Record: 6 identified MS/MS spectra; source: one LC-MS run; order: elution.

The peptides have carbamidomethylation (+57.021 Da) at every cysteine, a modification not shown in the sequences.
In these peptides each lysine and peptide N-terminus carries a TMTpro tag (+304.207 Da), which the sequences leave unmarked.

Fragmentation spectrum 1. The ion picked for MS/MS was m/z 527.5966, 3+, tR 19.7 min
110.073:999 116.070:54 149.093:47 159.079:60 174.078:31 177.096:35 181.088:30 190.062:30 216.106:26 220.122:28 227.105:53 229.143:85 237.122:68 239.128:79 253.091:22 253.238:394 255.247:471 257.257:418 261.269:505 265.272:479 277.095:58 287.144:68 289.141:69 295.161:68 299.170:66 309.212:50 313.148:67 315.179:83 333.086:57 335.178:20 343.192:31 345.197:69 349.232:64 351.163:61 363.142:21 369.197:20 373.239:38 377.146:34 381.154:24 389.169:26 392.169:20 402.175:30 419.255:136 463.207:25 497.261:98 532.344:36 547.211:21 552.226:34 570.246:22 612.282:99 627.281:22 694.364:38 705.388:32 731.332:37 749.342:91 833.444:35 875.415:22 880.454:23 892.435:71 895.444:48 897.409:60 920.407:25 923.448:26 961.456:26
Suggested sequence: NLEGNHDQHGR
Probability correct: 99%
Other possibilities: none found
PTMs: only the fixed ones
Monoisotopic mass: 1579.7776 Da
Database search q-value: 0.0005
Order not shown by the fragments: G4-N5, H9-R11
Fragment assignments: y3 (369.197), y4 (497.261), y5 (612.282), y6 (749.342), y8 (920.407), b1 (419.255), b2 (532.344), y6-18 (731.332), int HDQ (381.154), imm(H) (110.073)

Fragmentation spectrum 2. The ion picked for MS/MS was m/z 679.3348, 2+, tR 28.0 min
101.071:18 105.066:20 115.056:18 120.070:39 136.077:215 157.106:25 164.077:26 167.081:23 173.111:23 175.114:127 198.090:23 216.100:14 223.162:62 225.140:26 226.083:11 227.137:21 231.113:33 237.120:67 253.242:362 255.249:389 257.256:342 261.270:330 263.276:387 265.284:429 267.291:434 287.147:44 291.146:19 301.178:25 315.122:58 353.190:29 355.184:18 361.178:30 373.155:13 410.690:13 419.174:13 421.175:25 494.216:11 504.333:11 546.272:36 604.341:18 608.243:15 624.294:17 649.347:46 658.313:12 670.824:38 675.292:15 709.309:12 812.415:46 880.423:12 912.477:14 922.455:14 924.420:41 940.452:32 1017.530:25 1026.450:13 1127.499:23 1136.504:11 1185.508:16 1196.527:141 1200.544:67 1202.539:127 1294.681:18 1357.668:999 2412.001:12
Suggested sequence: ESQYQENR
Probability correct: 90%
Other possibilities: none found
PTMs: only the fixed ones
Monoisotopic mass: 1356.6594 Da
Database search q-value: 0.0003
Order not shown by the fragments: S2-Q3, E6-R8
Fragment assignments: y4 (546.272), y7 (924.420), b3 (649.347), b4 (812.415), b5 (940.452), y6-17^2 (410.690), b5-18 (922.455), a5 (912.477), prec-17^2 (670.824), prec (1357.668), imm(Q) (101.071), imm(Y) (136.077)

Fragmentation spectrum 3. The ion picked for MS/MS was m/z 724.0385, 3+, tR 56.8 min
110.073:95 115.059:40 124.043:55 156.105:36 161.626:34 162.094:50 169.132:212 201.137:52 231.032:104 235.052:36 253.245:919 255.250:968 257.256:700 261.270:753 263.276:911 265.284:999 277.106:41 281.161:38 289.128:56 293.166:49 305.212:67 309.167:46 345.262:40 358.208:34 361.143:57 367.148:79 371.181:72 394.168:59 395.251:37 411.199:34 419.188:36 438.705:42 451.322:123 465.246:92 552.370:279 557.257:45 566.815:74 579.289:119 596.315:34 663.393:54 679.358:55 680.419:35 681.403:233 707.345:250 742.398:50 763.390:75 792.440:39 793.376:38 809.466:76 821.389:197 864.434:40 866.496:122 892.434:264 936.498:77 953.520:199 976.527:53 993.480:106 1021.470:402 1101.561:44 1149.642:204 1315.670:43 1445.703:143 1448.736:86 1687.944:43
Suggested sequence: CNQNAEPVSGQETK
Probability correct: 99%
Other possibilities: none found
PTMs: only the fixed ones
Monoisotopic mass: 2169.0981 Da
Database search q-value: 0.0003
Order not shown by the fragments: P7-V8
Fragment assignments: y1 (451.322), y2 (552.370), y3 (681.403), y4 (809.466), y5 (866.496), y6 (953.520), y8 (1149.642), b1 (465.246), b2 (579.289), b3 (707.345), b4 (821.389), b5 (892.434), b6 (1021.470), y3-18 (663.393), y4-17 (792.440), y6-17 (936.498), y8-17^2 (566.815), a3 (679.358), a5 (864.434), a6 (993.480), intact tag (305.212)

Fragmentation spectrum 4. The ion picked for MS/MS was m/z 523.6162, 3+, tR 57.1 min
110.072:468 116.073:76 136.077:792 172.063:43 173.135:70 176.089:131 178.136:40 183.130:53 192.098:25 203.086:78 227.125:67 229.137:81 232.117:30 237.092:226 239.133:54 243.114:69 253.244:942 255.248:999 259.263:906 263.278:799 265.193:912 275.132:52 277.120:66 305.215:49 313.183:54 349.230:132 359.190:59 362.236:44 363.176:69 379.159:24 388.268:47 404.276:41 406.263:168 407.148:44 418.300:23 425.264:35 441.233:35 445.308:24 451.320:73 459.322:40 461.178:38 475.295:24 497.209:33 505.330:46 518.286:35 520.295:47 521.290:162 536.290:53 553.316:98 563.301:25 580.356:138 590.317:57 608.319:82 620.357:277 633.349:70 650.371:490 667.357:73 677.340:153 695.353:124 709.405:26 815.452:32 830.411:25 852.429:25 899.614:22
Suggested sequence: TVDPSDPQHLR
Probability correct: 99%
Other possibilities: none found
PTMs: only the fixed ones
Monoisotopic mass: 1567.8279 Da
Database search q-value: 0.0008
Order not shown by the fragments: S5-D6, H9-R11
Fragment assignments: y3 (425.264), y4 (553.316), y5 (650.371), y7 (852.429), b1 (406.263), b2 (505.330), b3 (620.357), y4-17 (536.290), y5-17 (633.349), imm(H) (110.072), intact tag (305.215)

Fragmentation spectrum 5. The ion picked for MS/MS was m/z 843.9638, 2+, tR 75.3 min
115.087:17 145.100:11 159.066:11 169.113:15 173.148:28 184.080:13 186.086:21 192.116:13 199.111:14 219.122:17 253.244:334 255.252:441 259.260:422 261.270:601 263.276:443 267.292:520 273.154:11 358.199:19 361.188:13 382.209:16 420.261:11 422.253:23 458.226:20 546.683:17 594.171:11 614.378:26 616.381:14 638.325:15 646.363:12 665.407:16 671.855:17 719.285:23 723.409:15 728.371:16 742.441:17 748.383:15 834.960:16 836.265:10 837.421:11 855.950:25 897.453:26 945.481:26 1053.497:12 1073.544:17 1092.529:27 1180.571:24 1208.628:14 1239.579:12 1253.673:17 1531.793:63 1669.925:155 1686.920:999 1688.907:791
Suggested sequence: EGPEEVQYK
Probability correct: 90%
Other possibilities: none found
PTMs: only the fixed ones
Monoisotopic mass: 1685.9121 Da
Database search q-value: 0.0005
Order not shown by the fragments: G2-V6, Y8-K9
Fragment assignments: y2 (614.378), y3 (742.441), y8 (1253.673), b6 (945.481), b7 (1073.544), prec-18^2 (834.960), prec (1686.920)

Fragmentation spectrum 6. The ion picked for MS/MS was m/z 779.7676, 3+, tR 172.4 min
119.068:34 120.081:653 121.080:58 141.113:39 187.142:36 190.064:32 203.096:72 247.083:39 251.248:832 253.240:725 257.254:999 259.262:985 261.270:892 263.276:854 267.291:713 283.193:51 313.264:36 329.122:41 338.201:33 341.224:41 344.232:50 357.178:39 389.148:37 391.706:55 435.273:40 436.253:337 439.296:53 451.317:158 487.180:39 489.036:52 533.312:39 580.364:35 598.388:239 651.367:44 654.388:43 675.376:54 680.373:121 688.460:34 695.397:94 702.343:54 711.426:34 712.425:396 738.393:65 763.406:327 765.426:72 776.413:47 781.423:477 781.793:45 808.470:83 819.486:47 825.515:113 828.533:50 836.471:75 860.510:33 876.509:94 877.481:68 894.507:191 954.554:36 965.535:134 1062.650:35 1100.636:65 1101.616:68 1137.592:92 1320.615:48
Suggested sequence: MPFTLAGDVFELNFK
Probability correct: 99%
Other possibilities: none found
PTMs: only the fixed ones
Monoisotopic mass: 2336.2736 Da
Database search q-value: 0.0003
Order not shown by the fragments: G7-D8
Fragment assignments: y1 (451.317), y2 (598.388), y3 (712.425), y4 (825.515), y5 (954.554), y6 (1101.616), b1 (436.253), b2 (533.312), b3 (680.373), b4 (781.423), b5 (894.507), b6 (965.535), b8 (1137.592), y3-17 (695.397), b4-18 (763.406), b5-18 (876.509), int ELN (357.178), imm(F) (120.081)

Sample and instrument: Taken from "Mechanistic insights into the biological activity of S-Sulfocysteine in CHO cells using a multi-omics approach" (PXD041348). The sample derives from Cricetulus griseus. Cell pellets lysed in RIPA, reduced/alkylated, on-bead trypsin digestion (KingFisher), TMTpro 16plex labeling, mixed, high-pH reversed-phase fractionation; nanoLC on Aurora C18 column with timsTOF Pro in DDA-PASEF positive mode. Sample details: run type: fraction series; strain: CHO-K1 GS; material: cells; extract: tryptic peptides, high pH reversed-phase fraction; fraction: fraction 1. The digest was prepared with trypsin. For these measurements the instrument was timsTOF Pro.